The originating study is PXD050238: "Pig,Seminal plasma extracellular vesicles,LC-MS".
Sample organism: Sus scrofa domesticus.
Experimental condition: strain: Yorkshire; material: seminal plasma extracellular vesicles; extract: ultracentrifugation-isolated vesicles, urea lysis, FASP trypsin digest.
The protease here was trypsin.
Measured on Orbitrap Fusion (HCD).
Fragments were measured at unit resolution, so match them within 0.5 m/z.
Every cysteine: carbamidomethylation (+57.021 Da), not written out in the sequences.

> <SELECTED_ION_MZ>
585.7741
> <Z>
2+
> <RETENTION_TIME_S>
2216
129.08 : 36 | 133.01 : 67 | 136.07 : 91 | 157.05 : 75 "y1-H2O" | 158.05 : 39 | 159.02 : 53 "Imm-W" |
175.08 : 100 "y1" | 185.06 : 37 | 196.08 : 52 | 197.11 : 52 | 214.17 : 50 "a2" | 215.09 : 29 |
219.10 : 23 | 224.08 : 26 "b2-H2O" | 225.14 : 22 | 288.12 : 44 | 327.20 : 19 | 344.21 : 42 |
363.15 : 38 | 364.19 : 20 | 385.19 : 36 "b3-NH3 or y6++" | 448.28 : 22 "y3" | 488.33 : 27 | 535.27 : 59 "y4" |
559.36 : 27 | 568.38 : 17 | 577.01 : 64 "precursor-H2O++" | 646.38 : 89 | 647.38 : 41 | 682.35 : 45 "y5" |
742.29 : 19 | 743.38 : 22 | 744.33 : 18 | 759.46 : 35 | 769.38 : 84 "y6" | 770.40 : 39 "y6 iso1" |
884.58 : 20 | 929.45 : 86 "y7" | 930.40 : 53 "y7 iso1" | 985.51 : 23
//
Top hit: QLCSFSSWR
How sure: confident, 99%
Mass error: +4.2 ppm; Share of listed intensity explained: 45%; Cleavages seen: 6 of 8; Observed mass: 1169.534 Da